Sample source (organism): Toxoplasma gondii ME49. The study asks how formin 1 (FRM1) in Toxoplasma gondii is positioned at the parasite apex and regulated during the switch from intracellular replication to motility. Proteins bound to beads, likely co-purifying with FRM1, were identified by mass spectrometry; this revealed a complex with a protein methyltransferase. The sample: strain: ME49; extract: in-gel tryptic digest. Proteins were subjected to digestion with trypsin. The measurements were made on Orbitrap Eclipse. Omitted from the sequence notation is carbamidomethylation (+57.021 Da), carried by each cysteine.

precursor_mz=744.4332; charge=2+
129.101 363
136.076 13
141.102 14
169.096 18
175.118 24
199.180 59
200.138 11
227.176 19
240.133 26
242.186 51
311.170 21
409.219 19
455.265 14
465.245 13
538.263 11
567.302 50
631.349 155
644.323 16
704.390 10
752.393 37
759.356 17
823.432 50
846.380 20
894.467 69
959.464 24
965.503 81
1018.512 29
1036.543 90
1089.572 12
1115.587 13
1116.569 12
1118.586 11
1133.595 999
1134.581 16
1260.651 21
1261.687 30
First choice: LLKPAAAATLEAYR
P(correct): 99%
Formula: C68H114N18O19
Mass error: +0.7 ppm
Bonds covered: 10 of 13
From protein: Formin FRM1 (FRM1, S8F5G6)
Residues: 1041-1054
Neutral mass: 1486.852 Da
Ion assignments: 136.076: Imm-Y; 141.102: int. PA-CO; 169.096: int. PA; 175.118: y1; 199.180: a2; 227.176: b2; 240.133: int. PAA; 242.186: int. LK; 311.170: int. PAAA; 409.219: y3; 538.263: y4; 567.302: y11^2+; 631.349: y12^2+; 752.393: y6; 823.432: y7; 894.467: y8; 965.503: y9; 1036.543: y10; 1115.587: y11-H2O; 1116.569: y11-NH3; 1133.595: y11; 1261.687: y12